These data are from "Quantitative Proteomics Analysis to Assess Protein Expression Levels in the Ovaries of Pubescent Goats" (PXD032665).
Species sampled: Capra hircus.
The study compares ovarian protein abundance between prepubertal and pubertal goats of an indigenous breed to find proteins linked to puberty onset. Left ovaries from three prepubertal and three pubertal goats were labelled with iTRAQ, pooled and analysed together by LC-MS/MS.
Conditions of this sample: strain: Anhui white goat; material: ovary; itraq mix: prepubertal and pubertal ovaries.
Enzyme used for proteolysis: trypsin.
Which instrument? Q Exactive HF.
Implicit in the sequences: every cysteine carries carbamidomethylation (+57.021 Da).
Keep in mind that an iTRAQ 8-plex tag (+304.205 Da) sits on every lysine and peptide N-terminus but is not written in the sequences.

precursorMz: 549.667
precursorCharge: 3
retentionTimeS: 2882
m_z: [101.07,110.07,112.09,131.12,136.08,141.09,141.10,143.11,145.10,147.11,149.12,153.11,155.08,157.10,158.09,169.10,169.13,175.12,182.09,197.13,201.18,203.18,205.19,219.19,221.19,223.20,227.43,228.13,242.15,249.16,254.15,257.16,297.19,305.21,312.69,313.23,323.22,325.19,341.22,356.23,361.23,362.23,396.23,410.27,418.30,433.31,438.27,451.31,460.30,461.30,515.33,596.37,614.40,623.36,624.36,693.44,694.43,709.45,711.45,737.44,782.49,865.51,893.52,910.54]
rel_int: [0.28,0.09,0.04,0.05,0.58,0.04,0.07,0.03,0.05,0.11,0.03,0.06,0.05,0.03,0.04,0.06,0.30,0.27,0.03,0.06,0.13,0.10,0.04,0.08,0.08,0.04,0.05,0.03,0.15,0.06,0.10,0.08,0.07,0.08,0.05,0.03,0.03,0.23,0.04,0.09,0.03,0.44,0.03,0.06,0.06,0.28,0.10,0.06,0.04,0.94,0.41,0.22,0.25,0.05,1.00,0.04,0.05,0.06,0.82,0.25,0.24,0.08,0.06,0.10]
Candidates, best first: {"GVYLQAPVGAIVR": "99%"}
Chemical formula: C69[13C]7H127N20[15N]O19 | Bond coverage: 9 of 12 | Precursor neutral mass: 1645.979 Da | Residues the ladder does not order: G9-V12
Peak annotations:
  101.07 Q immonium
  112.09 R-NH3 immonium
  136.08 Y immonium
  141.10 internal AP-CO
  157.10 internal VG
  158.09 y1-NH3+
  169.10 internal AP
  169.13 internal PV-CO
  175.12 y1+
  197.13 internal PV
  228.13 internal VGA
  242.15 internal LQ
  254.15 internal PVG
  257.16 y2-NH3+
  325.19 internal APVG
  341.22 internal VGAI
  356.23 y7++
  362.23 b1+
  433.31 a2+
  438.27 internal PVGAI
  461.30 b2+
  515.33 y5+
  596.37 a3+
  614.40 y6+
  624.36 b3+
  694.43 y7-NH3+
  709.45 a4+
  711.45 y7+
  737.44 b4+
  782.49 y8+
  865.51 b5+
  893.52 y9-NH3+
  910.54 y9+